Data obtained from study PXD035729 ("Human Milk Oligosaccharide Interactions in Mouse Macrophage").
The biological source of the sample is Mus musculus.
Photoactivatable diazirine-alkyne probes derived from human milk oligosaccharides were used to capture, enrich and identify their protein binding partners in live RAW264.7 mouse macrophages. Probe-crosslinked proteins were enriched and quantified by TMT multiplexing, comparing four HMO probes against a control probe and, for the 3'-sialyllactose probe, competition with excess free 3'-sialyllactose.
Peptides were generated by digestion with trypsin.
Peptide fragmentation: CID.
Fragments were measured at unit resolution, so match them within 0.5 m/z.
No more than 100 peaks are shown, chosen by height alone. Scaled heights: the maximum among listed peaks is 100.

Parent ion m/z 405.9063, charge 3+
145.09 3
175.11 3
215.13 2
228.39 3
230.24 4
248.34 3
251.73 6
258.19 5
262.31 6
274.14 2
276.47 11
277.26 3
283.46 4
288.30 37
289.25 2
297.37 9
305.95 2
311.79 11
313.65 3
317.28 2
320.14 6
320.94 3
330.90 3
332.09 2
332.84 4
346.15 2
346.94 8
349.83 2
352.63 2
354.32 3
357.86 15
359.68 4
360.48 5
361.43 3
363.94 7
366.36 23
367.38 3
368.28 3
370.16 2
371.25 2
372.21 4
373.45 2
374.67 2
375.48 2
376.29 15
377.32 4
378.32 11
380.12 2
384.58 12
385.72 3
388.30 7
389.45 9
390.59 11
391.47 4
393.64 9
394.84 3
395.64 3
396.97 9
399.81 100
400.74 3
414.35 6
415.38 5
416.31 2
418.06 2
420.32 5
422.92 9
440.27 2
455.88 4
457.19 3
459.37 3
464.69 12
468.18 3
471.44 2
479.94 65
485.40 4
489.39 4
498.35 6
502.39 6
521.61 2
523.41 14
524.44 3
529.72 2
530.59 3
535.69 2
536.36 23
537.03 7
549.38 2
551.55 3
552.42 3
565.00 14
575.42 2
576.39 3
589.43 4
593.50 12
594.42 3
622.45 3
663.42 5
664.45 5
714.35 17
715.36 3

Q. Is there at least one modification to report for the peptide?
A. Yes, the peptide is modified: a TMT 6/10/11-plex tag on K9.

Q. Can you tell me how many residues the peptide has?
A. Residues: 9.

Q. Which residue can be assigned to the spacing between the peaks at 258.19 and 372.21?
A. Peak-to-peak difference 114.02; matches asparagine (N), residue mass 114.04.

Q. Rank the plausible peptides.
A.
  SGLNIAHFK[TMT6plex] | almost certain, 99%

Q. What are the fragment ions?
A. 145.09 (b2) | 258.19 (b3) | 366.36 (y4++) | 372.21 (b4) | 376.29 (y1) | 377.32 (y1 iso1) | 399.81 (p-H2O+++) | 422.92 (y5++) | 479.94 (y6++) | 523.41 (y2) | 524.44 (y2 iso1) | 536.36 (y7++) | 565.00 (y8++)